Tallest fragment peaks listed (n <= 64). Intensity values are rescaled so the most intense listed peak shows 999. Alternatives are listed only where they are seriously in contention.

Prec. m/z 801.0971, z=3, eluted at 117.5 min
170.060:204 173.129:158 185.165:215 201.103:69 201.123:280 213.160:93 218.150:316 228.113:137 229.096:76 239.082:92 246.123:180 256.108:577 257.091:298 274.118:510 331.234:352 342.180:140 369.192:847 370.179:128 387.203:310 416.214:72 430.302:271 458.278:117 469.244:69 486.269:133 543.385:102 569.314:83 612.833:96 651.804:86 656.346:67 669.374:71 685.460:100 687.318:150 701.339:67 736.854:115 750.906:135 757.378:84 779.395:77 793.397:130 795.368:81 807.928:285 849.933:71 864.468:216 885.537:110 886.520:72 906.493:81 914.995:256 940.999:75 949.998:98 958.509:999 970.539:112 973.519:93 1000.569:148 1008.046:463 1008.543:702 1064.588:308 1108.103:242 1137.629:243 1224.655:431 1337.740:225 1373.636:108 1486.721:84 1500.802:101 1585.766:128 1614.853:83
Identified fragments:
218.150	y2 +AK
331.234	y3 +L
430.302	y4 +V
543.385	y5 +I
685.460	y7 +AA
885.537	y9 +AE
1000.569	y10 +D
1137.629	y11 +H
569.314	y11^2
1224.655	y12 +S
612.833	y12^2
1337.740	y13 +L
669.374	y13^2
1500.802	y14 +Y
750.906	y14^2
1614.853	y15 +N
807.928	y15^2
864.468	y16^2 +L
914.995	y17^2 +T
958.509	y18^2 +S
1008.046	y19^2 +V
1064.588	y20^2 +L
1108.103	y21^2 +S
274.118	b2 +WS
387.203	b3 +L
486.269	b4 +V
201.123	y2-NH3
949.998	y18-NH3^2
256.108	b2-H2O
369.192	b3-H2O
656.346	b6-H2O
246.123	a2
458.278	a4
185.165	int. LV-CO
213.160	int. LV
416.214	int. STLN
1008.543	y19^2 M+1
Best match: WSLVSTLNYLSHDAEAAIVLAK
Confidence in the match: 99%
Modified residues: none
Molecular formula: C110H173N27O33
Calculated monoisotopic mass: 2400.2689 Da
Share of listed intensity explained: 77%
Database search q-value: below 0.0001
Protein: Cobaltochelatase subunit CobS (Pden_2189, A1B437)
Species: Paracoccus denitrificans
Observed mass: 2400.269 Da
Order not shown by the fragments: A14-E15, A21-K22

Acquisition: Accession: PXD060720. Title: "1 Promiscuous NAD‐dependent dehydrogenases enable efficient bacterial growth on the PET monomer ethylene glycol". This one is from Paracoccus denitrificans SD1. Protease used: trypsin. Fragment spectra were generated by HCD and measured on Orbitrap Exploris 480.